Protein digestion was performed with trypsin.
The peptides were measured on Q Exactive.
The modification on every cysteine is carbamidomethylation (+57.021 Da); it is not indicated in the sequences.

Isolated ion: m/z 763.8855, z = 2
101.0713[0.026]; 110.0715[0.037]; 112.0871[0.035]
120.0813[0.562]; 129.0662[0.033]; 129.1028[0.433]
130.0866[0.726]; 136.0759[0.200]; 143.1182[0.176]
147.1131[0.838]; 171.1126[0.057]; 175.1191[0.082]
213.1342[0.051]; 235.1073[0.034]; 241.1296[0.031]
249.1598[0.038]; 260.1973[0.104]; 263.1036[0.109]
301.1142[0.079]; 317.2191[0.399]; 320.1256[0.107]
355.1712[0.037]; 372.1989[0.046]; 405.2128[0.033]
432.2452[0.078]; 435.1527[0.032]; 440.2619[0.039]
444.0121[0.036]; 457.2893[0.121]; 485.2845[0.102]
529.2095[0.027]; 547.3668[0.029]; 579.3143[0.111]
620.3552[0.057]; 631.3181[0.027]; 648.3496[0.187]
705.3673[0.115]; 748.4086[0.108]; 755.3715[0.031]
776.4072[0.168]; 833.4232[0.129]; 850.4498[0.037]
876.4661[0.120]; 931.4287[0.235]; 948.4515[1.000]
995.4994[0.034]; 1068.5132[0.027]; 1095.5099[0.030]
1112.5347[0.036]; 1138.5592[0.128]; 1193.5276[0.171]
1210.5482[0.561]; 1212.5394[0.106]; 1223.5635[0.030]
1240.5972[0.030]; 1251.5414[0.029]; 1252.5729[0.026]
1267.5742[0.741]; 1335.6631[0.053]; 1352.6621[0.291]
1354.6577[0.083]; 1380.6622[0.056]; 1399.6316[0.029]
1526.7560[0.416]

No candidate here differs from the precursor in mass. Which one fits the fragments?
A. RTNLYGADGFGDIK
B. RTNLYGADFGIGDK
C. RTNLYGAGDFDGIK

Best fit: C

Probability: 99%
Explained peaks: 948.4515 b(9), 147.1131 y(1), 1267.5742 b(12), 130.0866 y(1)-NH3, 120.0813 imm F, 1210.5482 b(11), 129.1028 y(1)-H2O, 1526.7560 p, 317.2191 y(3), 1352.6621 y(13)-H2O, 931.4287 b(9)-NH3, 136.0759 imm Y, 648.3496 b(5), 143.1182 GI-CO internal, 1193.5276 b(11)-NH3, 776.4072 b(7), 833.4232 b(8), 457.2893 a(4), 705.3673 b(6), 579.3143 y(5), 263.1036 DF internal, 748.4086 a(7), 320.1256 GDF internal, 260.1973 y(2), 485.2845 b(4), 301.1142 GAGD internal, 432.2452 y(4), 171.1126 GI internal, 620.3552 a(5), 1380.6622 b(13), 372.1989 b(3), 355.1712 b(3)-NH3, 112.0871 imm R-NH3, 235.1073 DF-CO internal, 405.2128 LYGA internal, 129.0662 GA internal, 435.1527 GDFD internal, 755.3715 p-NH3^2+, 241.1296 b(2)-NH3, 631.3181 b(5)-NH3, 101.0713 GA-CO internal, 1252.5729 y(12)-NH3